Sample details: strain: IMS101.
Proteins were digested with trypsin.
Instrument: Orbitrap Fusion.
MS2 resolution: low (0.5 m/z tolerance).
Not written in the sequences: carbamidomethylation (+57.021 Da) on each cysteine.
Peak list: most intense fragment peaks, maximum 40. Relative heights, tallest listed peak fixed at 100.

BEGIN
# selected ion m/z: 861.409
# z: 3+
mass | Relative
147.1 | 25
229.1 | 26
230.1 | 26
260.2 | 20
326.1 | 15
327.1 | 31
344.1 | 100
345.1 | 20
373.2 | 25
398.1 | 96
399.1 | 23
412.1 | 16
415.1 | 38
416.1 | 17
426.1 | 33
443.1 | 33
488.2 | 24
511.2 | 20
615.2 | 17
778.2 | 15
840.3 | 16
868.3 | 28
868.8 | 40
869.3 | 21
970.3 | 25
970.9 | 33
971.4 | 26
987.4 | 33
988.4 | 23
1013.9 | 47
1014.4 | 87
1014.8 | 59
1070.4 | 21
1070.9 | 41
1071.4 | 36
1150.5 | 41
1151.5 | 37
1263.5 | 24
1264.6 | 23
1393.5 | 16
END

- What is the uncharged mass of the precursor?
  By the relation M = (m/z − 1.00728) × 3, M is 2581.205 Da.

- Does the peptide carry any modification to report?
  The answer is no.

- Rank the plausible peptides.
  * GGNDVISGFGGNDELYGNRGDDLLK (secure, 99%)

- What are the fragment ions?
  147.1	y1
229.1	b3
260.2	y2
326.1	b4-H2O
327.1	b4-NH3
344.1	b4
373.2	y3
426.1	b5-NH3
443.1	b5
488.2	y4
615.2	a7
840.3	y15²⁺
868.8	y16²⁺
970.9	y18²⁺
987.4	y9
988.4	y9+i
1014.4	y19²⁺
1070.9	y20²⁺
1150.5	y10
1151.5	y10+i
1263.5	y24²⁺ or y11

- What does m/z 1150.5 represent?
  Identity of m/z 1150.5: y10 - the last 10 residues (YGNRGDDLLK), charge 1+.

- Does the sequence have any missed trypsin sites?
  1, namely after R19.

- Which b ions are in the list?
  b3, b4 and b5.